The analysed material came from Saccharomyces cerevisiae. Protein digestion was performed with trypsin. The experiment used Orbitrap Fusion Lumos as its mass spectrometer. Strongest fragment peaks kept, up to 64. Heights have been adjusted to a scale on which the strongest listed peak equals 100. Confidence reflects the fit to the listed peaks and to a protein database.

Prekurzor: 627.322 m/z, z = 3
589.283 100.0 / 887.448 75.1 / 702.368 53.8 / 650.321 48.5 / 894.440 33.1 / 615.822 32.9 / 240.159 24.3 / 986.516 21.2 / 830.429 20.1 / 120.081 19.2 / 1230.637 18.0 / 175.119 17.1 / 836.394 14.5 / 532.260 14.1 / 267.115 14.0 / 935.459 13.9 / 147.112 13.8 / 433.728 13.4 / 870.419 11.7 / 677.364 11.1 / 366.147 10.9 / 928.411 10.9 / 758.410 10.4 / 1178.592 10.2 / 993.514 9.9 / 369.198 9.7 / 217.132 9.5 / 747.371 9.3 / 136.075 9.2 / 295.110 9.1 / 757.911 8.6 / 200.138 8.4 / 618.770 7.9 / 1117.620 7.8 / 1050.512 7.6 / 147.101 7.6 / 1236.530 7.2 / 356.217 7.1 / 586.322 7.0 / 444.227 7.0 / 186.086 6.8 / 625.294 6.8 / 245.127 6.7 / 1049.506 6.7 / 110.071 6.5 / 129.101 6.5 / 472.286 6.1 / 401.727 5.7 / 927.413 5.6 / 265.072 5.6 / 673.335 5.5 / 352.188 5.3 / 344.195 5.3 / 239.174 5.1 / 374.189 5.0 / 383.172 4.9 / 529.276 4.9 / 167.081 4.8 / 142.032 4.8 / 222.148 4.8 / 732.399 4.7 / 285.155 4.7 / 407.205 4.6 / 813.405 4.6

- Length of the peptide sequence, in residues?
  The peptide has 16 residues.

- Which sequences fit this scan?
  RM[Oxidation]FAKPFVGQLGYGHR
Probability correct: 90%

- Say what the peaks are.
  175.119 is y1; 369.198 is y3; 532.260 is y4; 589.283 is y5; 702.368 is y6; 830.429 is y7; 887.448 is y8; 444.227 is y8++; 986.516 is y9; 1230.637 is y11; 615.822 is y11++; 813.405 is y7-NH3; 407.205 is y7-NH3++; 870.419 is y8-NH3; 186.086 is GQ internal; 200.138 is AK internal; 217.132 is PF-CO internal; 245.127 is PF internal; 267.115 is M[Oxidation]F-CO internal; 285.155 is VGQ internal; 295.110 is M[Oxidation]F internal; 344.195 is PFV internal; 366.147 is M[Oxidation]FA internal; 529.276 is PFVGQ internal; 110.071 is H immonium; 120.081 is F immonium; 136.075 is Y immonium